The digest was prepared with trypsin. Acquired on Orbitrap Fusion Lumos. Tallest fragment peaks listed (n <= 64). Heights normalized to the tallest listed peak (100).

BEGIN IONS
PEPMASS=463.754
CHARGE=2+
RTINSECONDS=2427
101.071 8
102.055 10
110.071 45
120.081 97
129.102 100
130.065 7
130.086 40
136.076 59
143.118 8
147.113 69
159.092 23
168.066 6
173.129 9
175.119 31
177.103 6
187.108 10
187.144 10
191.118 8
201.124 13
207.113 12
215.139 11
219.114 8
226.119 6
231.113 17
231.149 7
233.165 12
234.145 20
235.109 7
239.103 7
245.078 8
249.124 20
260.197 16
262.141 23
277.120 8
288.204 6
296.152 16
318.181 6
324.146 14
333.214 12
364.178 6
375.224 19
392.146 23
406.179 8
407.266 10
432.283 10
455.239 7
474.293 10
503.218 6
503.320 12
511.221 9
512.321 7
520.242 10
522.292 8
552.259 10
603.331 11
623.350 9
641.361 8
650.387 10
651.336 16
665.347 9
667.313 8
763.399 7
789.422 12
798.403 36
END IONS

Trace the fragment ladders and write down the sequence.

At charge 2+, a precursor m/z of 463.754 gives a neutral mass of 925.493 Da.

We read the y series from the C-terminus, starting from water plus a proton (19.018):
y1 147.113: +128.095 = K
y2 260.197: +113.084 = L/I
y3 407.266: +147.069 = F
y4 522.292: +115.026 = possibly D
y5 651.336: +129.044 = possibly E
y6 798.403: +147.067 = F
Last y ion to MH+: 128.10 = K

The b-ion series, read from the N-terminus, with a start of 1.007 (one proton):
b 520.242: +519.235 = a gap (residues unknown)
b 667.313: +147.071 = F
From the last b ion up to MH+ less water: 241.18 = a gap that could be K + L/I

So far the sequence reads KF[gap 129.044][gap 115.026]FLK, with masses in place of the unread parts. Mass does not tell L from I, so L stands for either.

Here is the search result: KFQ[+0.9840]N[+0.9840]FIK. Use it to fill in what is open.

129.044 Da is Q[+0.9840], whose residues add up to 129.043.
115.026 Da is N[+0.9840], whose residues add up to 115.027.
Peptide mass: 925.491 Da (calculated).

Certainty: 0.99
Explained peaks: 147.113 (y1), 260.197 (y2), 407.266 (y3), 522.292 (y4), 651.336 (y5), 798.403 (y6), 520.242 (b4), 667.313 (b5), 129.102 (y1-H2O), 130.086 (y1-NH3), 503.218 (b4-NH3), 455.239 (precursor-NH3(2+)), 392.146 (internal FQ[+0.9840]N[+0.9840]), 120.081 (immonium F)